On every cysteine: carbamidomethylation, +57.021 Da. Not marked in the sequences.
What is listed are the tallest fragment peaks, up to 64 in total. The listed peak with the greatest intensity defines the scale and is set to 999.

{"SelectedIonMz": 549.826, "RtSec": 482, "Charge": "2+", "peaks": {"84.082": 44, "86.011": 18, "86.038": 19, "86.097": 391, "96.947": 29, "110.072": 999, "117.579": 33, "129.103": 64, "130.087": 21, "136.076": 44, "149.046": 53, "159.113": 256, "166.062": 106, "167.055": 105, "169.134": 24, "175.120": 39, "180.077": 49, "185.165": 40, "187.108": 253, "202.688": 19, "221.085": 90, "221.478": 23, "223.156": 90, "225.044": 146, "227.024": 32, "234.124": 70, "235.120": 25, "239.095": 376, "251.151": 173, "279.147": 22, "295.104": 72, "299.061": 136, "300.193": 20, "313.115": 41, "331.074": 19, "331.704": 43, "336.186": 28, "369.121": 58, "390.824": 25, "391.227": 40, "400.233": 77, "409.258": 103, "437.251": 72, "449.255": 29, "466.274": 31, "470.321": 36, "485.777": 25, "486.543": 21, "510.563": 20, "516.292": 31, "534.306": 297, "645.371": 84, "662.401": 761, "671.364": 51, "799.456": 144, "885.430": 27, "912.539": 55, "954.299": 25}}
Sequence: SVIHPVYRK
Estimated confidence: 99%
Modified residues: none
Chemical formula: C51H83N15O12
Bond coverage: 5 of 8
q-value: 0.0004
Protein's organism: Nitrospira moscoviensis
Ion assignments:
  110.072 immonium H
  662.401 y5
  86.097 immonium L/I
  534.306 b5
  159.113 a2
  187.108 b2
  251.151 IH internal
  799.456 y6
  409.258 a4
  223.156 IH-CO internal
  645.371 y5-NH3
  400.233 y6++
  437.251 b4
  129.103 y1-H2O
  912.539 y7
  84.082 immonium K-NH3
  136.076 immonium Y
  331.704 y5++
  466.274 y3
  516.292 b5-H2O
  449.255 y3-NH3
  235.120 HP internal
  130.087 y1-NH3
  300.193 b3

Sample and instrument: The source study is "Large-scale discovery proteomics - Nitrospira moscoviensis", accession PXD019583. This sample is of Nitrospira moscoviensis origin. Sample details: strain: M-1; genome: NZ_CP011801.1; material: cells; medium: NOB mineral salts medium with nitrite; setting: membrane bioreactor, steady state; extract: membrane protein fraction (DDM solubilised). Digestion protease: trypsin. Spectrometer: Q Exactive.